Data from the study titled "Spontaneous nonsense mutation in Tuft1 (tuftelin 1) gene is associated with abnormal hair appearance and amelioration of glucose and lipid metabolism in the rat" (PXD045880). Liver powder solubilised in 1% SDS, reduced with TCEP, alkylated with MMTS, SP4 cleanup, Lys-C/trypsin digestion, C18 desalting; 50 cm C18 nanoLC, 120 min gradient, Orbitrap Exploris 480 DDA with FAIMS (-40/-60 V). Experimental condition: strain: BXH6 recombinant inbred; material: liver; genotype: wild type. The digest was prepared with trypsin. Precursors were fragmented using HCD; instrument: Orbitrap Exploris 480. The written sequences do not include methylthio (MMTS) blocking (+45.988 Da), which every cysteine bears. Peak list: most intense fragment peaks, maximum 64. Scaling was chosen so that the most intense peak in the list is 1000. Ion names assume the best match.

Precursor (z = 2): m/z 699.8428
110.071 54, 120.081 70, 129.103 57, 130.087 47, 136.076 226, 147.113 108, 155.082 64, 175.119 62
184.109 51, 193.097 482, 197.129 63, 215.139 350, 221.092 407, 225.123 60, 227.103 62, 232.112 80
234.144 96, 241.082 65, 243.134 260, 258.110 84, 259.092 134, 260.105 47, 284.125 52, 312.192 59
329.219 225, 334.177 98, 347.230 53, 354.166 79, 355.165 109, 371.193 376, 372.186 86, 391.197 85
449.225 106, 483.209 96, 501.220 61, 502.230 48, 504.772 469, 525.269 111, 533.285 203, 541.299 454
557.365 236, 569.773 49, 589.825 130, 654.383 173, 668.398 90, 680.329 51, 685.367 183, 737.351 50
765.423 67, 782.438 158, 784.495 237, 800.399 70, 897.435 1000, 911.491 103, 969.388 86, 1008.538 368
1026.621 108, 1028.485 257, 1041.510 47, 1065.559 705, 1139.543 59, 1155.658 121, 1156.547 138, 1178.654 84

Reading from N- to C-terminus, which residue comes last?
Arginine, i.e. R.

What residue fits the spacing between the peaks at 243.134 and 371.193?
The match is glutamine (Q): gap 128.059, residue mass 128.059.

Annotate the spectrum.
mz,ion
175.119,y(1)
685.367,y(5)
800.399,y(6)
897.435,y(7)
449.225,y(7)²⁺
1028.485,y(8)
1156.547,y(9)
243.134,b(2)
371.193,b(3)
502.230,b(4)
334.177,y(5)-H2O²⁺
569.773,y(9)-H2O²⁺
225.123,b(2)-H2O
354.166,b(3)-NH3
215.139,a(2)
120.081,imm(F)
136.076,imm(Y)

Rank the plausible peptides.
LEQMPDYSIFR
Confidence: 99%